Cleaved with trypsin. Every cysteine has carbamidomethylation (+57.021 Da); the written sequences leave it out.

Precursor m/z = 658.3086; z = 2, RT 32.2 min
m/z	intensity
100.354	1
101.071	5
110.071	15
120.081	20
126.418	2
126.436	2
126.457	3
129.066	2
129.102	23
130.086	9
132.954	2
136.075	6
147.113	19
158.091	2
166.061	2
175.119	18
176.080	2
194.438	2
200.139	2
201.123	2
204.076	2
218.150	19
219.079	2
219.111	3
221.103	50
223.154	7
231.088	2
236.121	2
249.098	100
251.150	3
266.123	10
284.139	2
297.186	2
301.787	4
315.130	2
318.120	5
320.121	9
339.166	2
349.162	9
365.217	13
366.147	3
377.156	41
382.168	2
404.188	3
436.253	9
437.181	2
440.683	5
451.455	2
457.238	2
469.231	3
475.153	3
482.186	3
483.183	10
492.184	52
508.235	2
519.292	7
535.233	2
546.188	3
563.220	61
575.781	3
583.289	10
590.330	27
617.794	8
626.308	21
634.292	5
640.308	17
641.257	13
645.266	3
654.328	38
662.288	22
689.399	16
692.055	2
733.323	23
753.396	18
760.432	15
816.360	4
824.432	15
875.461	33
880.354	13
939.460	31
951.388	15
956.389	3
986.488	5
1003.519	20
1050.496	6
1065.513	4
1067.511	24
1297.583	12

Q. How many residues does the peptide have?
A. Number of residues: 12.

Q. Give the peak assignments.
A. y1 (147.113), y2 (218.150), y3 (365.217), y4 (436.253), y5 (583.289), y6 (654.328), y7 (753.396), y8 (824.432), y9 (939.460), y10 (1067.511), b2 (249.098), b3 (377.156), b4 (492.184), b5 (563.220), b6 (662.288), b7 (733.323), b8 (880.354), b8^2+ (440.683), b9 (951.388), y1-H2O (129.102), y1-NH3 (130.086), y2-H2O (200.139), y2-NH3 (201.123), y5-CH4SO (519.292), y6-CH4SO (590.330), y7-CH4SO (689.399), y8-CH4SO (760.432), y9-CH4SO (875.461), y10-CH4SO (1003.519), y10-NH3 (1050.496), b2-H2O (231.088), b4-NH3 (475.153), b5-NH3 (546.188), b6-NH3 (645.266), b8-CH4SO (816.360), a2 (221.103), a3 (349.162), a6 (634.292), prec-CH4SO^2+ (626.308), int AM[+15.9949] (219.079), int AF (219.111), int HQ (266.123), int QDA (315.130), int M[+15.9949]AF (366.147), int AM[+15.9949]AF (437.181), imm. Q (101.071), imm. H (110.071), imm. F (120.081)

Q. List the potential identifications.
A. [-17.0265]-QHQDAVAM[+15.9949]AFAK
Probability: 99%

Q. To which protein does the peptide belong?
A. Importin N-terminal domain-containing protein (SMACR_03526, A0A8S9A677), residues 176 to 187.

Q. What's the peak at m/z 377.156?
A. The ion observed at m/z 377.156 is b3. It represents the first 3 residues (QHQ), charge 1+.